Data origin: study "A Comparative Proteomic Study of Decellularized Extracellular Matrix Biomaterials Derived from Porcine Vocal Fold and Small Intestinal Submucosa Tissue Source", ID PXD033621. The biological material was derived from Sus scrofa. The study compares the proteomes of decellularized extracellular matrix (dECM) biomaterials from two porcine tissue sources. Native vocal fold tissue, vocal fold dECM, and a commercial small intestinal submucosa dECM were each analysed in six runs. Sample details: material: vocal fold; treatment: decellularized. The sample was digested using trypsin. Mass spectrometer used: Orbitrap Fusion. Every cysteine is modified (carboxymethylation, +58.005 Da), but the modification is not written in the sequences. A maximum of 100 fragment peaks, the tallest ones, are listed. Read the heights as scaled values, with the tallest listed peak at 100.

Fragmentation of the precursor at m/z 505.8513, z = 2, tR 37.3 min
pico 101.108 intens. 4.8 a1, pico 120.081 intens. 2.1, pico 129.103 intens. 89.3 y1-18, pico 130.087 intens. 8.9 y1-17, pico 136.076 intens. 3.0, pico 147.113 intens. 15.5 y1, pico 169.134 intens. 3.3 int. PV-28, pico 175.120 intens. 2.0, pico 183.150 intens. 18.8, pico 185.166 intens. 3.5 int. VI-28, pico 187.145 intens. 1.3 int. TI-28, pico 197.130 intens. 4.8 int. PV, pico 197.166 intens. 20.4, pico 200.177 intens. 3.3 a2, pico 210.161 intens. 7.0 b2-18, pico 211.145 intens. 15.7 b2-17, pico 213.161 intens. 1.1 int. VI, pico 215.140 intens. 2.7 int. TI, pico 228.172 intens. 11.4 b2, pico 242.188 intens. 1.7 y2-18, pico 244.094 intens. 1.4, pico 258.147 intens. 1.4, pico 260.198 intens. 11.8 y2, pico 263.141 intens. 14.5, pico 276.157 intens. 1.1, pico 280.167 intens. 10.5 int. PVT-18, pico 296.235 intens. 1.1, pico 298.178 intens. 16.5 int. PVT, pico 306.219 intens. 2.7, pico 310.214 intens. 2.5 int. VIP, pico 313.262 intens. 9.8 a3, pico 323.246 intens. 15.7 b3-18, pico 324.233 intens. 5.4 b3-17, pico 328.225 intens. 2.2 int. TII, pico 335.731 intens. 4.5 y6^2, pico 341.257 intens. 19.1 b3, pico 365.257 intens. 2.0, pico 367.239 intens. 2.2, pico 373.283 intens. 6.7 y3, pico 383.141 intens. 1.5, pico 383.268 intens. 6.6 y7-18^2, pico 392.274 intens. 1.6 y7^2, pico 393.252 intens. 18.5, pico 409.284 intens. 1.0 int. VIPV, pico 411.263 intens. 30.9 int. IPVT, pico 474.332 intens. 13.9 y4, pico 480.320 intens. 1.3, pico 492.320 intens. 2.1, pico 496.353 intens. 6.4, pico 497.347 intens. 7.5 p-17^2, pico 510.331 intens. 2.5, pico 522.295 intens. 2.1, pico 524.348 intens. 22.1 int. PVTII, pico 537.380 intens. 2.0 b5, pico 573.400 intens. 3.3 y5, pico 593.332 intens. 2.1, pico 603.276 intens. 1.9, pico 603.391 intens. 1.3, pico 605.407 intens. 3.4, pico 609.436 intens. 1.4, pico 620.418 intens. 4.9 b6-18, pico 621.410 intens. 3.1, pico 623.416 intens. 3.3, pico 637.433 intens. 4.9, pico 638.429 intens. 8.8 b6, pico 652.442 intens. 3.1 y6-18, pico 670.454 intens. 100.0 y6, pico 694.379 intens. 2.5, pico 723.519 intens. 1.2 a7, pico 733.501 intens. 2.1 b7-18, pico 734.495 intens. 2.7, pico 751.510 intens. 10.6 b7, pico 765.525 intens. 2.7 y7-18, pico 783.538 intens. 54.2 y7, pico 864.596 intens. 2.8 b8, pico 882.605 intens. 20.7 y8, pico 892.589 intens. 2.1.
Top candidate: KVIPVTIIK, very high
Mods: none
Precursor error: -1.9 ppm
Matched intensity: 81%
Cleavages seen: 8 of 8
Observed mass: 1009.688 Da
Order not shown by the fragments: none